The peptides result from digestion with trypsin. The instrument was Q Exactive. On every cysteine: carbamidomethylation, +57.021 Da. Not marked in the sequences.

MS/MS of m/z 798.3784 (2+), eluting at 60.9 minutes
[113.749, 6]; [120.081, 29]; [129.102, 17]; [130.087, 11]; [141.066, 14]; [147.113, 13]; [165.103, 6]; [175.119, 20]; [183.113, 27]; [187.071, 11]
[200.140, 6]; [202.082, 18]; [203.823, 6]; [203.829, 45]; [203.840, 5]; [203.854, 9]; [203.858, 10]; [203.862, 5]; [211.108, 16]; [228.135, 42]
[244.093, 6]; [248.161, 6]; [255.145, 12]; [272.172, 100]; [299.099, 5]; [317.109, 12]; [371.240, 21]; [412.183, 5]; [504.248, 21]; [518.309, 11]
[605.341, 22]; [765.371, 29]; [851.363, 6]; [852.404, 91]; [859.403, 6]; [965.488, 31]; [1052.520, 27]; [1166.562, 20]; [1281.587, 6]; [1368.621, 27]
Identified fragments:
| m/z | ion |
|---|---|
| 175.119 | y1 +R |
| 272.172 | y2 +P |
| 371.240 | y3 +V |
| 518.309 | y4 +F |
| 605.341 | y5 +S |
| 765.371 | y6 +C |
| 852.404 | y7 +S |
| 965.488 | y8 +L |
| 1052.520 | y9 +S |
| 1166.562 | y10 +N |
| 1281.587 | y11 +D |
| 1368.621 | y12 +S |
| 228.135 | b2 +LN |
| 255.145 | y2-NH3 |
| 211.108 | b2-NH3 |
| 412.183 | b4-H2O |
| 200.140 | a2 |
| 202.082 | int NS |
| 299.099 | int NSD-H2O |
| 317.109 | int NSD |
| 120.081 | imm(F) |
ID: LNSDNSLSCSFVPR (prob. 0.99)
Calculated monoisotopic mass: 1594.7410 Da | Precursor error: +0.8 ppm | Matched intensity: 71% | Cleavages seen: 12 of 13 | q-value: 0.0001